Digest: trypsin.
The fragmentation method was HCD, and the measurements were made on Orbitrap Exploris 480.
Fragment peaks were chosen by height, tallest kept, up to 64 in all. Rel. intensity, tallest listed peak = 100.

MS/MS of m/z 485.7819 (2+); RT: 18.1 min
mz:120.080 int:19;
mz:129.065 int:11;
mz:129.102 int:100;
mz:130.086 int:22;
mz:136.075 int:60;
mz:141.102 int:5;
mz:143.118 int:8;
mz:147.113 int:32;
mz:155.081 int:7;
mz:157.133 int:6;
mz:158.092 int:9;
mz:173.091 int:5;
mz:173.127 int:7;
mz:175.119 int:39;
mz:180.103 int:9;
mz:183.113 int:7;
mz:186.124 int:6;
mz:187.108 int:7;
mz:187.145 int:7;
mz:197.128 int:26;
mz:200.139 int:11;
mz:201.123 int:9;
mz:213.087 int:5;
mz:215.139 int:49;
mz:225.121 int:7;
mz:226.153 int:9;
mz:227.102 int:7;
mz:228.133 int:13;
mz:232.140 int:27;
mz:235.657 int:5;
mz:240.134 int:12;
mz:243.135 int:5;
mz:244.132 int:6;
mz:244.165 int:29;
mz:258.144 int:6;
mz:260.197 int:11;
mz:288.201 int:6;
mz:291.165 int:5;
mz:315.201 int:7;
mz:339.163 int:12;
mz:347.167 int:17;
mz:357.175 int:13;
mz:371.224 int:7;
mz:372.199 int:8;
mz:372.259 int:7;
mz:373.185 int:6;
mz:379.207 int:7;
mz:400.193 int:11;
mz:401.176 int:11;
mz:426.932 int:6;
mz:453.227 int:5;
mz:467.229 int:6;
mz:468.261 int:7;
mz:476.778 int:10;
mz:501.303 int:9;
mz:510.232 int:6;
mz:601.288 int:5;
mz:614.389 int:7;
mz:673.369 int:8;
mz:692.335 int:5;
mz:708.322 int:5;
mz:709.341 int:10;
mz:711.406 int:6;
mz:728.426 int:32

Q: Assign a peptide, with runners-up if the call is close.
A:
1. EINLEKPK (high, 99%)

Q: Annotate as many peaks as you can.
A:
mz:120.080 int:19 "?";
mz:129.065 int:11 "?";
mz:129.102 int:100 "y1-18";
mz:130.086 int:22 "y1-17";
mz:136.075 int:60 "?";
mz:141.102 int:5 "?";
mz:143.118 int:8 "?";
mz:147.113 int:32 "y1";
mz:155.081 int:7 "?";
mz:157.133 int:6 "?";
mz:158.092 int:9 "?";
mz:173.091 int:5 "?";
mz:173.127 int:7 "?";
mz:175.119 int:39 "?";
mz:180.103 int:9 "?";
mz:183.113 int:7 "?";
mz:186.124 int:6 "?";
mz:187.108 int:7 "?";
mz:187.145 int:7 "?";
mz:197.128 int:26 "?";
mz:200.139 int:11 "?";
mz:201.123 int:9 "?";
mz:213.087 int:5 "?";
mz:215.139 int:49 "a2";
mz:225.121 int:7 "b2-18";
mz:226.153 int:9 "y2-18";
mz:227.102 int:7 "?";
mz:228.133 int:13 "?";
mz:232.140 int:27 "?";
mz:235.657 int:5 "?";
mz:240.134 int:12 "?";
mz:243.135 int:5 "b2";
mz:244.132 int:6 "?";
mz:244.165 int:29 "y2";
mz:258.144 int:6 "?";
mz:260.197 int:11 "?";
mz:288.201 int:6 "?";
mz:291.165 int:5 "?";
mz:315.201 int:7 "?";
mz:339.163 int:12 "b3-18";
mz:347.167 int:17 "?";
mz:357.175 int:13 "b3";
mz:371.224 int:7 "?";
mz:372.199 int:8 "?";
mz:372.259 int:7 "y3";
mz:373.185 int:6 "?";
mz:379.207 int:7 "?";
mz:400.193 int:11 "?";
mz:401.176 int:11 "?";
mz:426.932 int:6 "?";
mz:453.227 int:5 "b4-17";
mz:467.229 int:6 "?";
mz:468.261 int:7 "?";
mz:476.778 int:10 "prec-18^2";
mz:501.303 int:9 "y4";
mz:510.232 int:6 "?";
mz:601.288 int:5 "?";
mz:614.389 int:7 "y5";
mz:673.369 int:8 "?";
mz:692.335 int:5 "?";
mz:708.322 int:5 "?";
mz:709.341 int:10 "?";
mz:711.406 int:6 "y6-17";
mz:728.426 int:32 "y6"

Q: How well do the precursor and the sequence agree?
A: Calculated m/z: 485.7820; error: -0.3 ppm.